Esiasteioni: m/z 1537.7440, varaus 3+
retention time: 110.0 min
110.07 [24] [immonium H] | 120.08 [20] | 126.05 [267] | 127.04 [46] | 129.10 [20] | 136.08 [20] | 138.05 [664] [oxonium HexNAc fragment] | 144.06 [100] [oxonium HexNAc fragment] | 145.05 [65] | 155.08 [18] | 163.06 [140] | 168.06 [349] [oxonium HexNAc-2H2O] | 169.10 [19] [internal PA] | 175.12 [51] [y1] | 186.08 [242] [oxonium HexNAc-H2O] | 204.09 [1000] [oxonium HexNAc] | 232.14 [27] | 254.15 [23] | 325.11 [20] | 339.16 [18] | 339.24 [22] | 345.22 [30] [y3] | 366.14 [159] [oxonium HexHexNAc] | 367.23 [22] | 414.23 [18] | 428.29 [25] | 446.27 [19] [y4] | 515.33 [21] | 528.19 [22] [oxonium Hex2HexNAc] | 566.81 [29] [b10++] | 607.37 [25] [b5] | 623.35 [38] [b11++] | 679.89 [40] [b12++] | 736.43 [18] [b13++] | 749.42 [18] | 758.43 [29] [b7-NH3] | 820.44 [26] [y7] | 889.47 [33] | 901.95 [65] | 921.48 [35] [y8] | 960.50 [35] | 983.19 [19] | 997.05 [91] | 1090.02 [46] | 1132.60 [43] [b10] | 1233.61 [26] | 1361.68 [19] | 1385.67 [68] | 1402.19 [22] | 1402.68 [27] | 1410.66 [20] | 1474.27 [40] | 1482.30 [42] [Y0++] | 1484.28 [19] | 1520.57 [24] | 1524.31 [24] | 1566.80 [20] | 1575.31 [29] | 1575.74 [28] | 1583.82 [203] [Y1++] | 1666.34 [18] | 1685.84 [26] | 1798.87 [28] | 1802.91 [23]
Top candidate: LSLHRPALEDLLLGSEANLTC(cam)TLTGLR with an N-glycan of about 1648 Da, composition not settled (probable, 90%)

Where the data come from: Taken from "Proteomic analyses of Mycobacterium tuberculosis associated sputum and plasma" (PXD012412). Species listed for the study: Mycobacterium tuberculosis and Homo sapiens. Sample conditions: extract: FASP tryptic digest. The digestion used trypsin. Note that the data were acquired on Q Exactive with HCD fragmentation.